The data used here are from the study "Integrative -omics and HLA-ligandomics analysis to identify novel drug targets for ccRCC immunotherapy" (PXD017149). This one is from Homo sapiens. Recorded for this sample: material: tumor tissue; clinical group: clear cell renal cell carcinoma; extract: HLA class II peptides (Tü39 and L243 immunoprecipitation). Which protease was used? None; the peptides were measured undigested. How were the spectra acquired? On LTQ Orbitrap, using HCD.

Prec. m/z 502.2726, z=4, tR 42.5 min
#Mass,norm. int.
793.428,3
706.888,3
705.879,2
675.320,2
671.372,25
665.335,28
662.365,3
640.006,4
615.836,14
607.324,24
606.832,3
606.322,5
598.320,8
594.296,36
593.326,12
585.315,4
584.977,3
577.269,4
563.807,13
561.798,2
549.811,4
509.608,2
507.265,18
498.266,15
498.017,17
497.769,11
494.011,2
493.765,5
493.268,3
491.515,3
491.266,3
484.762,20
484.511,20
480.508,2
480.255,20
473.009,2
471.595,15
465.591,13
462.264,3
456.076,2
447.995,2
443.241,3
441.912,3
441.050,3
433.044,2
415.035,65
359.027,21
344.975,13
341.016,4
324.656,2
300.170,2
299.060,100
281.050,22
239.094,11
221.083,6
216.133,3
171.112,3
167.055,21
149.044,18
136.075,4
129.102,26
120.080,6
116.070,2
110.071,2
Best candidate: ATNRRVWELSKANSRFA (almost certain)
Formula: C87H140N30O25 | Monoisotopic mass: 2005.0606 Da | Precursor mass error: +0.4 ppm | Explained intensity: 41% | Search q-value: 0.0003 | Protein match: Antithrombin-III (SERPINC1, P01008) | Residues: 75-91 | Organism: Homo sapiens | Order not shown by the fragments: T2-R5, V6-W7, S14-A17
Ions assigned: 480.255 is y4, 594.296 is y5, 665.335 is y6, 793.428 is y7, 561.798 is y10(2+), 484.511 is y16(4+), 300.170 is b5(2+), 507.265 is b8(2+), 563.807 is b9(2+), 607.324 is b10(2+), 671.372 is b11(2+), 706.888 is b12(2+), 471.595 is b12(3+), 509.608 is b13(3+), 577.269 is y5-NH3, 324.656 is y6-NH3(2+), 598.320 is b10-H2O(2+), 662.365 is b11-H2O(2+), 497.769 is p-H2O(4+), 498.017 is p-NH3(4+), 120.080 is Imm-F, 484.762 is y16(4+)+i, 498.266 is p-NH3(4+)+i